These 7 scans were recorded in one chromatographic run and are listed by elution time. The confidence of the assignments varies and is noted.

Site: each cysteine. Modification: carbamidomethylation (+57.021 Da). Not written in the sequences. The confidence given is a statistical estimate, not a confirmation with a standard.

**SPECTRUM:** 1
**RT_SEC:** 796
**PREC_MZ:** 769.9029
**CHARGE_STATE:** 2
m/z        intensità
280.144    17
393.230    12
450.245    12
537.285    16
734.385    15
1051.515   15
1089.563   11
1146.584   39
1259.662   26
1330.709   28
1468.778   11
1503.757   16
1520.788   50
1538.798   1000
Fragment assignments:
precursor+	1538.798
y(12)+	1146.584
y(14)+	1330.709
y(13)+	1259.662
b(3)+	280.144
b(6)+	537.285
y(15)++	734.385
b(12)+	1051.515
b(4)+	393.230
b(5)+	450.245
y(11)+	1089.563
Peptide: AHAIGSGSEGALNNLK
Conf.: 90%
Close rivals: none found
Mods: none
Protein match: Proteasome subunit alpha type (AM587_10011840, W2G0V2)
Organism: Phytophthora nicotianae

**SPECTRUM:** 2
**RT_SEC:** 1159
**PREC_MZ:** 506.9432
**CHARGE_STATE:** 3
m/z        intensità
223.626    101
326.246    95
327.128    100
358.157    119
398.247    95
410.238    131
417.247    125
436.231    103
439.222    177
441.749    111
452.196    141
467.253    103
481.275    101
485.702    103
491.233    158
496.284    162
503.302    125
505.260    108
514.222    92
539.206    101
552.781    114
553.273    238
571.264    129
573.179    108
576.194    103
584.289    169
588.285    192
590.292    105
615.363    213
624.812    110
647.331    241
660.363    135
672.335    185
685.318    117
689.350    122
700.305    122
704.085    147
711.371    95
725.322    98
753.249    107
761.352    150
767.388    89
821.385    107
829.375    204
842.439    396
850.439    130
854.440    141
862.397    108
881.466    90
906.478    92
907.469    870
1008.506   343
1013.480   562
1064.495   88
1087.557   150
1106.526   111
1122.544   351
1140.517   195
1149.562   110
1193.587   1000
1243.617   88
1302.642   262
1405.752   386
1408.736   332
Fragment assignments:
y(11)+	1193.587
y(8)+	907.469
y(13)+	1405.752
y(10)+	1122.544
y(9)+	1008.506
y(10)-NH3++	553.273
y(11)-H2O++	588.285
y(7)+	850.439
y(10)-H2O++	552.781
b(3)+	326.246
Peptide: ILVANTGMDTDKIK
Conf.: 90%
Close rivals: none found
Mods: none

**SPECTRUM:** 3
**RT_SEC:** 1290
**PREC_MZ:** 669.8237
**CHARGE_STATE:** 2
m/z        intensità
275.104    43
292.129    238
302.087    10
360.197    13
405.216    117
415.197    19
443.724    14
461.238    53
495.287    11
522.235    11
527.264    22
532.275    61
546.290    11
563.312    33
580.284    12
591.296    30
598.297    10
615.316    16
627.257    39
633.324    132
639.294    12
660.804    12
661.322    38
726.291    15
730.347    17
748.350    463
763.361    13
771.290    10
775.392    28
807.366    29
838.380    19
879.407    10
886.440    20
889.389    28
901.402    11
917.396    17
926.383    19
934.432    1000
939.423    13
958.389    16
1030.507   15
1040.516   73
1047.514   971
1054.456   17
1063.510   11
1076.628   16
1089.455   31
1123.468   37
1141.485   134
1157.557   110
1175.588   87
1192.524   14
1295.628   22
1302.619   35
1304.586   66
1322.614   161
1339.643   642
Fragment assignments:
y(8)+	934.432
y(9)+	1047.514
y(7)+	748.350
b(2)+	292.129
y(6)+	633.324
b(3)+	405.216
y(10)-H2O+	1157.557
y(5)+	532.275
y(4)+	461.238
b(2)-NH3+	275.104
b(4)+	591.296
b(6)+	807.366
internal IWD	415.197
y(8)-NH3+	917.396
y(7)-H2O+	730.347
y(6)-H2O+	615.316
b(10)+	1192.524
Peptide: YQIWDTAGQEK
Conf.: 99%
Close rivals: none found
Mods: none

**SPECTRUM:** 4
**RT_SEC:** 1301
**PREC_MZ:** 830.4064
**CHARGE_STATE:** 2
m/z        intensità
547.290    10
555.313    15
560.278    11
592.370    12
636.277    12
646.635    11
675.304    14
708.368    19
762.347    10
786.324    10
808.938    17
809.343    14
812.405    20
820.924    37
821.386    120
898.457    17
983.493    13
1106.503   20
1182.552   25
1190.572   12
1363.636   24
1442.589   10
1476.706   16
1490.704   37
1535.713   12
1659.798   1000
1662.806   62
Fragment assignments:
precursor+	1659.798
precursor-H2O++	821.386
y(12)+	1106.503
b(9)+	898.457
y(7)+	675.304
y(8)+	762.347
Peptide: GIHFVGMGVSGGEEGAR
Conf.: 60%
Close rivals: none found

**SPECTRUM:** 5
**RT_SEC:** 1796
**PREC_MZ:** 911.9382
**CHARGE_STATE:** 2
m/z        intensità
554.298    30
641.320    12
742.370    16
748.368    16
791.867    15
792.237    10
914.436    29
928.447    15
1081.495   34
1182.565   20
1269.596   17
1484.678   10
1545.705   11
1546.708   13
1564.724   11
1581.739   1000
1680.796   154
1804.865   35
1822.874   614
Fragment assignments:
y(15)+	1581.739
precursor+	1822.874
y(16)+	1680.796
y(9)+	1081.495
b(7)+	554.298
y(10)+	1182.565
y(11)+	1269.596
b(9)+	742.370
y(6)+	748.368
b(11)+	928.447
b(8)+	641.320
y(15)-NH3+	1564.724
y(14)+	1484.678
Peptide: AAVPSGASTGEFEALEMR
Conf.: 90%
Close rivals: none found
Mods: none

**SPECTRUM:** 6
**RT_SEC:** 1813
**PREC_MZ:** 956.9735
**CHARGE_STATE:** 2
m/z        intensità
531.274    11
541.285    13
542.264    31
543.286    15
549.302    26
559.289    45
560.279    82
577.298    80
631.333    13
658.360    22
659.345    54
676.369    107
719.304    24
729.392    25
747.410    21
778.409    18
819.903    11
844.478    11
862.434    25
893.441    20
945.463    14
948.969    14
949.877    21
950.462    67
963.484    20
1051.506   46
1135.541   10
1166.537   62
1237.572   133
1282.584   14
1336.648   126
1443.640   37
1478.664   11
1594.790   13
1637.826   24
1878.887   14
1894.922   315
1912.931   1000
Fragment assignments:
precursor+	1912.931
y(11)+	1237.572
y(12)+	1336.648
b(6)+	676.369
b(5)-NH3+	560.279
b(5)+	577.298
y(8)+	950.462
y(10)+	1166.537
b(6)-NH3+	659.345
y(9)+	1051.506
b(5)-H2O+	559.289
a(5)+	549.302
b(7)-H2O+	729.392
b(8)+	862.434
y(15)+	1637.826
b(6)-H2O+	658.360
b(7)+	747.410
y(7)+	893.441
b(9)+	963.484
y(6)+	778.409
b(12)+	1282.584
b(9)-H2O+	945.463
y(5)+	631.333
b(11)+	1135.541
Peptide: QFTTVVADTGDFEQINK
Conf.: 99%
Close rivals: none found
Mods: none

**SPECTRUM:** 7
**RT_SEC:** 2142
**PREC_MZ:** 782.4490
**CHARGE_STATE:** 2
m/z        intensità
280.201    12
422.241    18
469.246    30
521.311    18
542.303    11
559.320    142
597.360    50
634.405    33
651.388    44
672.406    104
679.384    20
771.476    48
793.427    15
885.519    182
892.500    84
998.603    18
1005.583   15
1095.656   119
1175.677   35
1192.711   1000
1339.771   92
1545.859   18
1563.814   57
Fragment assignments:
y(11)+	1192.711
y(8)+	885.519
y(5)+	559.320
y(10)+	1095.656
y(6)+	672.406
y(12)+	1339.771
b(8)+	892.500
y(7)+	771.476
a(6)+	651.388
y(11)-NH3+	1175.677
b(4)+	469.246
b(6)+	679.384
internal PPINV	521.311
y(9)+	998.603
internal PPIN	422.241
b(7)+	793.427
b(9)+	1005.583
Peptide: [Gln->pyro-Glu]-QIFPPINVLPSLSR
Conf.: 99%
Close rivals: none found
Mods: cyclisation to pyroglutamate on the N-terminus

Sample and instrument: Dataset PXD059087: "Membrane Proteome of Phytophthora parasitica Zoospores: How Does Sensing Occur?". Sample from Phytophthora nicotianae. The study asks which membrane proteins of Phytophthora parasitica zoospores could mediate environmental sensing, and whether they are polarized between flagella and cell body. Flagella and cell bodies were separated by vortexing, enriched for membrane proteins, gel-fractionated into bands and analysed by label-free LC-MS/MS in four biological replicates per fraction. Conditions of this sample: material: zoospore flagella membrane fraction; time: zoospore stage; medium: V8 liquid medium, then 2% water agar for 7 days, zoospores released in water; extract: membrane-enriched (Mem-PER), SDS-PAGE gel band in-gel tryptic digest. Proteins were subjected to digestion with trypsin. Instrument: timsTOF Pro.